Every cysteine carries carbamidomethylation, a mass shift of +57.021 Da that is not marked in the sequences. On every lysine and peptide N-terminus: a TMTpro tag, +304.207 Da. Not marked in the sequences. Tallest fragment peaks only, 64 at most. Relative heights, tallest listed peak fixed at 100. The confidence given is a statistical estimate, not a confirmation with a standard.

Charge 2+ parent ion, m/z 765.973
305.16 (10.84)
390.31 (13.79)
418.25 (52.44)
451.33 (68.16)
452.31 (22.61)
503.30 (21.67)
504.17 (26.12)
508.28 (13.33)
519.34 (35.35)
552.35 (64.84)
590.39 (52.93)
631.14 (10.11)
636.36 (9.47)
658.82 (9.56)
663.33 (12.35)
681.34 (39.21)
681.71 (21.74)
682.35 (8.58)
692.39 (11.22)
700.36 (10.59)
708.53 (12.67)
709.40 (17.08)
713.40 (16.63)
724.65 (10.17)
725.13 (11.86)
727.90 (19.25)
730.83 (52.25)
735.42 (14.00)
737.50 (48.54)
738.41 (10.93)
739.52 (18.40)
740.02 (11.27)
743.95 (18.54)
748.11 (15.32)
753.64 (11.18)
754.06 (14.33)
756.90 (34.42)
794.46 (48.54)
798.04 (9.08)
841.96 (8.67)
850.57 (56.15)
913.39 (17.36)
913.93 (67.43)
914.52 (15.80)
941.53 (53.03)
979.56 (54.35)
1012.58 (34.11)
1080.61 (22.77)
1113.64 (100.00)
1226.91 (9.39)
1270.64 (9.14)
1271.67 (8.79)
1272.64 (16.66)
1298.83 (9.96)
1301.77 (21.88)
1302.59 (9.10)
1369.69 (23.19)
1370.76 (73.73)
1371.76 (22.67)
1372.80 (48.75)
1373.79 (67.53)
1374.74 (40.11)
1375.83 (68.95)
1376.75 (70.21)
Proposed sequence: LTAFLETK
Est. probability: 99%
Formula: C59[13C]14H121N11[15N]4O19 | Explained intensity: 46% | Cleavages seen: 7 of 7 | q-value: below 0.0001 | Protein's organism: Streptomyces formicae | Neutral mass: 1529.931 Da
Fragment assignments: 451.33: y1, 552.35: y2, 681.34: y3, 794.46: y4, 941.53: y5, 1012.58: y6, 1113.64: y7, 418.25: b1, 519.34: b2, 590.39: b3, 737.50: b4, 850.57: b5, 979.56: b6, 1080.61: b7, 663.33: y3-18, 390.31: a1, 709.40: a4, 756.90: parent-18^2, 452.31: y1 M+1, 738.41: b4 M+1

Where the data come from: Species of origin: Streptomyces formicae. The sample: material: whole-cell biomass; medium: SFM agar; time: 5 days growth. For digestion, trypsin was used. Precursors were fragmented using CID; instrument: Orbitrap Eclipse. Fragments were measured at unit resolution, so match them within 0.5 m/z.